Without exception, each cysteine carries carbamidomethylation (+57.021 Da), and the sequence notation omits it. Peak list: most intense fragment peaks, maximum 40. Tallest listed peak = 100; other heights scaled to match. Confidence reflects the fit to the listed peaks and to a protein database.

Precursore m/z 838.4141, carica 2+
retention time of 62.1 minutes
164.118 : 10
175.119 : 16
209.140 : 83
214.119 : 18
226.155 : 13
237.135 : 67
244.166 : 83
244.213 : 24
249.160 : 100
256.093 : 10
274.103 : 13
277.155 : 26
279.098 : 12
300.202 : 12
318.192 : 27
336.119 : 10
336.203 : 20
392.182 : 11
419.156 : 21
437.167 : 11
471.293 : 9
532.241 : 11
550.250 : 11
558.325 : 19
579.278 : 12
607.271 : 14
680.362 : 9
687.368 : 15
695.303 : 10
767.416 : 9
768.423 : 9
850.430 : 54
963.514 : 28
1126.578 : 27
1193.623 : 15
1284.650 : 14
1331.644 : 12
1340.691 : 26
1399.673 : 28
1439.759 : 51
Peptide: LYDGTYIYESGGIPK [99%]
Chemical formula: C78H114N16O25 | Theoretical neutral mass: 1674.8141 Da | Matched intensity: 53% | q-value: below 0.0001 | Order not shown by the fragments: L1-Y2, G4-T5, G11-I13, P14-K15
Fragment ions: 226.16 [y(2)-H2O] | 244.17 [y(2)] | 249.16 [a(2)] | 256.09 [DGT-H2O internal] | 274.10 [DGT internal] | 277.16 [b(2)] | 279.10 [YD internal] | 336.12 [YDG internal] | 392.18 [b(3)] | 437.17 [YDGT internal] | 471.29 [y(5)] | 532.24 [b(5)-H2O] | 550.25 [b(5)] | 558.33 [y(6)] | 687.37 [y(7)] | 695.30 [b(6)-H2O] | 850.43 [y(8)] | 963.51 [y(9)] | 1126.58 [y(10)] | 1284.65 [y(12)] | 1399.67 [y(13)]

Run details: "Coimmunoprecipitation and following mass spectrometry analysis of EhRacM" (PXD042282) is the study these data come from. The sample derives from Entamoeba histolytica HM-1:IMSS. Recorded for this sample: strain: HM-1:IMSS; material: trophozoites; genotype: empty vector (pEhEx-HA mock); treatment: DSP crosslinking; medium: BIS medium; extract: anti-HA co-immunoprecipitation eluate. The protease here was trypsin. Spectrometer: Orbitrap Fusion Lumos.